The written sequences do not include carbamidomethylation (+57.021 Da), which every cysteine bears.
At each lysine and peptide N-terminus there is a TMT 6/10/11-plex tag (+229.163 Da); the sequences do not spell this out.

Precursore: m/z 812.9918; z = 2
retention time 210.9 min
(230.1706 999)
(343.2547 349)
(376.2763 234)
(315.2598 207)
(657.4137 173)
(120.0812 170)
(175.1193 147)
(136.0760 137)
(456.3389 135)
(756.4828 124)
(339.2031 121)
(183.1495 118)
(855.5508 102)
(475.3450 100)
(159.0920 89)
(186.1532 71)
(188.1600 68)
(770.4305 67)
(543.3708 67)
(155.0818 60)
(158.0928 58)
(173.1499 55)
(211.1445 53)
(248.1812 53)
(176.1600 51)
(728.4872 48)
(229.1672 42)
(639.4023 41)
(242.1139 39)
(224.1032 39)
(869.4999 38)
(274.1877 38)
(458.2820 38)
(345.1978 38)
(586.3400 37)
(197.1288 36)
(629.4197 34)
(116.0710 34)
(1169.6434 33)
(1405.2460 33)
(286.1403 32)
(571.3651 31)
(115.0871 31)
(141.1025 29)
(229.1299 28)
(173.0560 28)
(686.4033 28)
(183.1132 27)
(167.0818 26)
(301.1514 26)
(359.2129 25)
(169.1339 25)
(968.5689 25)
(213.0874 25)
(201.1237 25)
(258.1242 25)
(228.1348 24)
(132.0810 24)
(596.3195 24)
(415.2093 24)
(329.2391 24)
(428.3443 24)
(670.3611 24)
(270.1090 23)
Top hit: LLSNVVPIQWAR
Certainty: confident, 99%
Modifications: only the fixed ones
Molecular formula: C73[13C]4H126N19[15N]O18
Share of listed intensity explained: 60%
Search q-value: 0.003
Termini: one end was not made by the enzyme
Order taken from the database: P7-A11
Interpreted peaks: 158.0928 = y1-NH3; 159.0920 = immonium W; 175.1193 = y1; 229.1299 = y2-NH3; 230.1706 = whole tag; 301.1514 = internal SNV; 315.2598 = a1; 339.2031 = internal PIQ; 343.2547 = b1; 415.2093 = y3-NH3; 428.3443 = a2; 456.3389 = b2; 543.3708 = b3; 596.3195 = internal PIQWA; 629.4197 = a4; 639.4023 = b4-H2O; 657.4137 = b4; 728.4872 = a5; 756.4828 = b5; 770.4305 = y6; 855.5508 = b6; 869.4999 = y7; 968.5689 = y8; 1169.6434 = y10

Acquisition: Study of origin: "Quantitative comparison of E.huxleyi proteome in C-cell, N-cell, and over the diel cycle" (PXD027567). The origin of the sample is Emiliania huxleyi. Digest: trypsin. Tandem mass spectra were obtained on Q Exactive HF by means of HCD fragmentation.